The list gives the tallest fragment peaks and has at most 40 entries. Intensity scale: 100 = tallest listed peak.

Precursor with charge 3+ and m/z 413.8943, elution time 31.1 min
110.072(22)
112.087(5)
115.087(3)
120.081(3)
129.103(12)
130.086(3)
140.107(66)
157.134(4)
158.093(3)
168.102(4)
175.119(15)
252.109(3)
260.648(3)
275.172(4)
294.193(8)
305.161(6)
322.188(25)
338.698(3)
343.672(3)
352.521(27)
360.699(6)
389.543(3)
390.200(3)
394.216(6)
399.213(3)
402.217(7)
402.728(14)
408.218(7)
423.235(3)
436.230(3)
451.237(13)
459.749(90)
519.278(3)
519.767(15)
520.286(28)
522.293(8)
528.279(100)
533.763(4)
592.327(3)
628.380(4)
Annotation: y8^2+ 528.279; b7^2+ 459.749; y4 520.286; y8^3+ 352.521; b2 322.188; imm H 110.072; y8-NH3^2+ 519.767; y1 175.119; y6^2+ 402.728; b7-NH3^2+ 451.237; a2 294.193; p-NH3^3+ 408.218; y6-NH3^2+ 394.216; b2-NH3 305.161; b5^2+ 360.699; imm R-NH3 112.087; a1 157.134; y1-NH3 158.093; y4^2+ 260.648; y3 423.235; b3 436.230; int. NQR 399.213; y8-H2O^2+ 519.278; int. HN 252.109; imm F 120.081; y5^2+ 338.698
Interpretation: (prop)-KHNQRPTFR
Assignment confidence: 70%
Competing matches: K(prop)HNQRPTFR 20%
The doubt is over which residue is modified.
Protein: Filamin-A (FLNA, P21333) | Location: 92-100 | Organism: Homo sapiens | Observed mass: 1238.661 Da

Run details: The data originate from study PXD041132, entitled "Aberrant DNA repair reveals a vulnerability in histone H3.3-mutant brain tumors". This sample is of Homo sapiens origin. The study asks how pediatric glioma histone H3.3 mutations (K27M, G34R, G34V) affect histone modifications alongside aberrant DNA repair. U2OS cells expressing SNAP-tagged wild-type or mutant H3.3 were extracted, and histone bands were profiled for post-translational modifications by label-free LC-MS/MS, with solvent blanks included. Proteins were proteolysed with trypsin. Note that the data were acquired on Q Exactive HF with HCD fragmentation.